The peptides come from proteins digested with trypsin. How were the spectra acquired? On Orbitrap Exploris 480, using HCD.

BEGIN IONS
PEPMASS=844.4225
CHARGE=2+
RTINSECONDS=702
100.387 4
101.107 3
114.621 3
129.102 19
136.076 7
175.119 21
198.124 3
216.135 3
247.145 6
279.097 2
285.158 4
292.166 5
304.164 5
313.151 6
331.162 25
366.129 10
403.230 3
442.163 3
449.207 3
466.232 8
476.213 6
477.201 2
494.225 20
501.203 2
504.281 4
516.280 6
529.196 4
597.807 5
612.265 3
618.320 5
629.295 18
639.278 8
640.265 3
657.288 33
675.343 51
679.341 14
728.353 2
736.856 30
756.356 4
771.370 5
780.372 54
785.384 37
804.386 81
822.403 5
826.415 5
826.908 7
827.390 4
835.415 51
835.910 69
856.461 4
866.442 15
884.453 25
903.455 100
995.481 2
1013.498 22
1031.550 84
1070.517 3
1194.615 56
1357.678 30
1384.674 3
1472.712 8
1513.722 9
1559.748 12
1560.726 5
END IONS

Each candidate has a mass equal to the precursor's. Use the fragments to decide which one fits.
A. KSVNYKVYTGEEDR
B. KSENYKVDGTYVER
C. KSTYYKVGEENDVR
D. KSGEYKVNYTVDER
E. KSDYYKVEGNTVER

Best fit: E

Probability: 99%
Identified fragments: a(1) (101.107); imm Y (136.076); y(1) (175.119); b(2)-H2O (198.124); b(2) (216.135); DY internal (279.097); YK internal (292.166); y(2) (304.164); b(3)-H2O (313.151); b(3) (331.162); SDY internal (366.129); y(3) (403.230); DYY internal (442.163); a(4) (466.232); b(4)-H2O (476.213); b(4)-NH3 (477.201); b(4) (494.225); y(4) (504.281); y(9)^2 (516.280); SDYY internal (529.196); y(10)^2 (597.807); y(5) (618.320); a(5) (629.295); b(5)-H2O (639.278); b(5)-NH3 (640.265); b(5) (657.288); y(6) (675.343); y(11)^2 (679.341); y(12)^2 (736.856); y(13)-H2O^2 (771.370); y(13)^2 (780.372); b(6) (785.384); y(7) (804.386); prec-H2O^2 (835.415); prec-NH3^2 (835.910); a(7) (856.461); b(7)-H2O (866.442); b(7) (884.453); y(8) (903.455); b(8)-H2O (995.481); b(8) (1013.498); y(9) (1031.550); b(9) (1070.517); y(10) (1194.615); y(11) (1357.678); b(12) (1384.674); y(12) (1472.712); b(13) (1513.722); y(13) (1559.748)